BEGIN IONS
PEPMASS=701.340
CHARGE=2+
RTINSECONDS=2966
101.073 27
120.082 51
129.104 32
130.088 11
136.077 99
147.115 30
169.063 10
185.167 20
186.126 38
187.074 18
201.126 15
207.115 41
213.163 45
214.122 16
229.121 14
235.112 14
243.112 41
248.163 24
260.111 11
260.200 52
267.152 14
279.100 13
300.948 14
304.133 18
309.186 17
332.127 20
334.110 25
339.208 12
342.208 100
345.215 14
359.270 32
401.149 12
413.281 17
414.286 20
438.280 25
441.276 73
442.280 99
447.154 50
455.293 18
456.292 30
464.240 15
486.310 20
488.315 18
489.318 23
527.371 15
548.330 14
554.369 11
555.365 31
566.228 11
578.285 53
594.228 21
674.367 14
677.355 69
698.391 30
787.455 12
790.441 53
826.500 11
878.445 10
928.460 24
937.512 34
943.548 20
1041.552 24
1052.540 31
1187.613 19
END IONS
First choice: EGYDFLVNTDTK
Probability: 99%
Other candidates: none
Elemental formula: C62H92N14O23 | Intensity explained: 34% | Cleavages seen: 9 of 11 | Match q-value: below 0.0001 | Source protein: Xylose isomerase (xylA, A0AB35FZT3) | Protein positions: 194-205 | Protein's organism: Leuconostoc gelidum | Order taken from the database: E1-G2, T9-D10
Interpreted peaks:
immonium Y 136.08
y6 677.36
y5 578.29
y7 790.44
immonium F 120.08
b4-18 447.15
y8 937.51
y1-18 129.10
y9 1052.54
y1 147.12
y2 248.16
b5-18 594.23
b3-18 332.13
b2 187.07
y4 464.24
y1-17 130.09
b2-18 169.06

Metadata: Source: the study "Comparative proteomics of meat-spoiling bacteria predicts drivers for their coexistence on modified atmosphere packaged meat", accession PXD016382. Sample conditions: material: bacterial cells; medium: meat simulation medium; time: exponential growth phase. Protein cleavage by trypsin. The spectra come from Q Exactive HF-X, and fragmentation was by HCD.